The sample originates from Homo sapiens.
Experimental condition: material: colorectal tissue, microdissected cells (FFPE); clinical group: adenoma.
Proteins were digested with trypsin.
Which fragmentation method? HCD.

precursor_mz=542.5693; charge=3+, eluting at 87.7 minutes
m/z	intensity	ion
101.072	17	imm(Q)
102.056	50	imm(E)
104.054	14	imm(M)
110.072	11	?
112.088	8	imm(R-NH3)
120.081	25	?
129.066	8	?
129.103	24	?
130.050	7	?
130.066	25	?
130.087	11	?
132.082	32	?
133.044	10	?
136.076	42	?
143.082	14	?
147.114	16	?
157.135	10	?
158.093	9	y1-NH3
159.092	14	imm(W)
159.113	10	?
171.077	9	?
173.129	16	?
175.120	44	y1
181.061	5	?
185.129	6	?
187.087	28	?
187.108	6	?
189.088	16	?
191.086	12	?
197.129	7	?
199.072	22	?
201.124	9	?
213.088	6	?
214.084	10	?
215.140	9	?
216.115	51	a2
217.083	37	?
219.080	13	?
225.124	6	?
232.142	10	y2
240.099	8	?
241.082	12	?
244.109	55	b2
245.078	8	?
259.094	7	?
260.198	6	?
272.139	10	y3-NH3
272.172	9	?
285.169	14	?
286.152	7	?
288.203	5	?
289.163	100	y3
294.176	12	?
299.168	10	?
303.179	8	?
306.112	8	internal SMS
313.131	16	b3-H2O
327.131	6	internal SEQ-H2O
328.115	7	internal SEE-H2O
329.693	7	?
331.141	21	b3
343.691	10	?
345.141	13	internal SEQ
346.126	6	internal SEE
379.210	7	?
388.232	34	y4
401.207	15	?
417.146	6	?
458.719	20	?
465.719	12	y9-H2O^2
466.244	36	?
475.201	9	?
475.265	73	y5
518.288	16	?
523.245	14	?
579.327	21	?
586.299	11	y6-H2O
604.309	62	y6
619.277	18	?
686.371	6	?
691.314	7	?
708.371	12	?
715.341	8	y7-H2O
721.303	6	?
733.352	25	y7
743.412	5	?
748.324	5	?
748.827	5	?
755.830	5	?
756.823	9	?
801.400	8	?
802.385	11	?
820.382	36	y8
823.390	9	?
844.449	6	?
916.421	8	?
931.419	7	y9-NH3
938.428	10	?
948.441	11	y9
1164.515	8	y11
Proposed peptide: GWSMSEQSEESVGGR
Est. probability: 99%
Modifications: none; Calculated monoisotopic mass: 1624.6787 Da; Precursor error: +4.5 ppm; Cleavages seen: 12 of 14; Source protein: LIM domain and actin-binding protein 1 (LIMA1, Q9UHB6); Location: 615-629; Neutral mass: 1624.686 Da